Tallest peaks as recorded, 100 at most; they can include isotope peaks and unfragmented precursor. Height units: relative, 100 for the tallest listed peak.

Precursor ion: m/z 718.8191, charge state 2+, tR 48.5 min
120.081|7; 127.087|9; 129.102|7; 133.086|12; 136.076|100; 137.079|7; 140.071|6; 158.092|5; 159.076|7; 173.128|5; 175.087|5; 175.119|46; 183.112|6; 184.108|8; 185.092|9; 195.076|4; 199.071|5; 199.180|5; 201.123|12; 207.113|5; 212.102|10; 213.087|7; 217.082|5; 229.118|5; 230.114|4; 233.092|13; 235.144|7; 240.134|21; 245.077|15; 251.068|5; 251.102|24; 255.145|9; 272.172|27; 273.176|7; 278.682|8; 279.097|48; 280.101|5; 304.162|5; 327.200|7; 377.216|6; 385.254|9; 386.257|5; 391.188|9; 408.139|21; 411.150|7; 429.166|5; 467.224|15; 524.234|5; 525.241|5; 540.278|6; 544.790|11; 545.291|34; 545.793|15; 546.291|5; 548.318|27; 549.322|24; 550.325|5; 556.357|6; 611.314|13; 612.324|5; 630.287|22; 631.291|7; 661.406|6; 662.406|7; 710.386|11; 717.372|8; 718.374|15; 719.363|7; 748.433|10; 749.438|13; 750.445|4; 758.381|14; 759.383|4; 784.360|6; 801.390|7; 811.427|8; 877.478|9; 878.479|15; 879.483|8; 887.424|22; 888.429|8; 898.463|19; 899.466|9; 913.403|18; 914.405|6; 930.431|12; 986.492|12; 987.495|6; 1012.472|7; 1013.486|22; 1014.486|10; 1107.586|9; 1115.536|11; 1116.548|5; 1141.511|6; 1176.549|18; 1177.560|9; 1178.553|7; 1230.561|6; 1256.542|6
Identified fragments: 175.119 [y1 +R], 304.162 [y2 +E], 467.224 [y3 +Y], 630.287 [y4 +Y], 801.390 [y5 +K[+43.0058]], 930.431 [y6 +E], 279.097 [b2 +YD], 408.139 [b3 +E], 158.092 [y1-NH3], 784.360 [y5-NH3], 913.403 [y6-NH3], 1012.472 [y7-NH3], 1141.511 [y8-NH3], 1256.542 [y9-NH3], 251.102 [a2], 136.076 [imm(Y)], 137.079 [imm(Y) iso1], 280.101 [b2 iso1], 631.291 [y4 iso1], 914.405 [y6-NH3 iso1]
Proposed sequence: YDEVEK[+43.0058]YYER
How sure: 90%
Modified residues: carbamylation on K6; Chemical formula: C64H89N15O23; Calculated monoisotopic mass: 1435.6256 Da; Error: -1.3 ppm; Matched intensity: 33%; Backbone bonds with an ion: 8 of 9; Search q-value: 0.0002; Neutral mass: 1435.624 Da

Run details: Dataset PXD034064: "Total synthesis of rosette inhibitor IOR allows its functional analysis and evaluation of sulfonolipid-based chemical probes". Photoaffinity probe (7.5 µM) labelling with UV crosslinking, then click chemistry to biotin-TAMRA. Streptavidin enrichment with on-bead trypsin/Lys-C digestion, or in-gel digestion. Nano-LC on a 50 cm C18 column, DDA on Q Exactive Plus/HF. Proteins were digested with trypsin.